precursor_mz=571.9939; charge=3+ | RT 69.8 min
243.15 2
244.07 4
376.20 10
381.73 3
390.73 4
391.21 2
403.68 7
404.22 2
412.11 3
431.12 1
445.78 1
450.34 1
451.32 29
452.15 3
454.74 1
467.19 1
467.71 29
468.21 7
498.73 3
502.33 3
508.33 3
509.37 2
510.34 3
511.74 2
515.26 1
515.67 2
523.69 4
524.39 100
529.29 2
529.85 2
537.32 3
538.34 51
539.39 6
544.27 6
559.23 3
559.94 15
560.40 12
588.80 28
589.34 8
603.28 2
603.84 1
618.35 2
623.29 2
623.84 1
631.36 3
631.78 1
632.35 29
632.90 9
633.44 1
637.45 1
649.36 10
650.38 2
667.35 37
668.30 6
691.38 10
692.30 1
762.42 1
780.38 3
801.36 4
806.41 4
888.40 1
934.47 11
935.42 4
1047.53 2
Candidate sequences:
* (tmtpro)-APAFDQLESK(tmtpro) - almost certain, 99%
Modifications: a TMTpro tag on the N-terminus and a TMTpro tag on K10
Monoisotopic mass: 1712.9594 Da
Mass error: +0.3 ppm
Explained intensity: 76%
Cleavages seen: 8 of 9
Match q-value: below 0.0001
Precursor neutral mass: 1712.960 Da
Peaks accounted for:
376.20	b1
390.73	y4^2
403.68	b5^2
451.32	y1
452.15	y1 M+1
467.71	b6^2
524.39	b7^2
538.34	y2
539.39	y2 M+1
544.27	b3
588.80	b8^2
623.29	b9-18^2
632.35	b9^2
649.36	y3-18
650.38	y3-18 M+1
667.35	y3
668.30	y3 M+1
691.38	b4
692.30	b4 M+1
780.38	y4
806.41	b5
934.47	b6
935.42	b6 M+1
1047.53	b7

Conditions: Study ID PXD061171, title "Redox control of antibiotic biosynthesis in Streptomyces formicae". organism=Streptomyces formicae. Experimental condition: material: whole-cell biomass; medium: SFM agar; time: 5 days growth. Digestion protease: trypsin. Instrument used: Orbitrap Eclipse. Fragmentation used: CID. Fragment tolerance: 0.5 m/z.